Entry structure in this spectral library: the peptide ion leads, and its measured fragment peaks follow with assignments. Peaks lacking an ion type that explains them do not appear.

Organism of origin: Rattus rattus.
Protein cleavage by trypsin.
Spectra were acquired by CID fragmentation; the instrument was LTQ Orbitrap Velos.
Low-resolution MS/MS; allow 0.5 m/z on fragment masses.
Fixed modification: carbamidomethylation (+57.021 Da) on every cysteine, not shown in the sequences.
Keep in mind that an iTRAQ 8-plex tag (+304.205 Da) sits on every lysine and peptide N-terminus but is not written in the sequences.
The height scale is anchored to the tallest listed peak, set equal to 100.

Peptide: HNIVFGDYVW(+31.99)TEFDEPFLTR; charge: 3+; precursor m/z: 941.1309
> 544.42 ... 45 "b7 2+"
> 626.01 ... 46 "b8 2+"
> 633.44 ... 90 "y5"
> 634.47 ... 27 "y5 M+1"
> 669.48 ... 22 "b3"
> 675.38 ... 14 "b9 2+"
> 762.50 ... 43 "y6"
> 763.59 ... 18 "y6 M+1"
> 768.57 ... 36 "b4"
> 784.68 ... 48 "b10 2+"
> 825.96 ... 22 "b11-H2O 2+"
> 835.14 ... 15 "b11 2+"
> 877.54 ... 75 "y7"
> 878.54 ... 27 "y7 M+1"
> 899.83 ... 80 "b12 2+"
> 915.66 ... 18 "b5"
> 972.89 ... 14 "b13 2+"
> 1024.61 ... 100 "y8"
> 1025.61 ... 49 "y8 M+1"
> 1030.83 ... 55 "b14 2+"
> 1087.55 ... 31 "b7"
> 1095.33 ... 94 "b15 2+"
> 1153.62 ... 34 "y9"
> 1154.63 ... 19 "y9 M+1"
> 1250.66 ... 21 "b8"
> 1254.66 ... 31 "y10"
> 1255.62 ... 18 "y10 M+1"
> 1273.86 ... 17 "b18 2+"
> 1349.74 ... 29 "b9"
> 1350.74 ... 16 "b9 M+1"
> 1472.70 ... 23 "y11"
> 1473.72 ... 17 "y11 M+1"
Estimated probability: 90%

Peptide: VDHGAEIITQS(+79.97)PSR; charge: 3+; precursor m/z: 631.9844
> 328.66 ... 10 "b3 2+"
> 357.18 ... 17 "b4 2+"
> 359.29 ... 17 "y3"
> 392.83 ... 18 "b5 2+"
> 404.38 ... 6 "b1"
> 457.34 ... 100 "b6 2+"
> 513.87 ... 74 "b7 2+"
> 519.28 ... 20 "b2"
> 556.26 ... 17 "y5-H3PO4 or y9 2+"
> 570.30 ... 21 "b8 2+"
> 599.44 ... 71 "parent-H3PO4 3+"
> 636.39 ... 5 "y5-H2O"
> 656.38 ... 8 "b3"
> 657.38 ... 31 "y6-H3PO4"
> 658.40 ... 7 "y6-H3PO4 M+1"
> 685.06 ... 5 "b10 2+"
> 719.64 ... 18 "b11-H3PO4 2+"
> 755.40 ... 37 "y6"
> 756.37 ... 7 "y6 M+1"
> 770.49 ... 16 "y7-H3PO4"
> 771.54 ... 6 "y7-H3PO4 M+1"
> 868.46 ... 25 "y7"
> 869.46 ... 7 "y7 M+1"
> 883.62 ... 7 "y8-H3PO4"
> 913.54 ... 8 "b6"
> 981.57 ... 7 "y8"
Estimated probability: 95%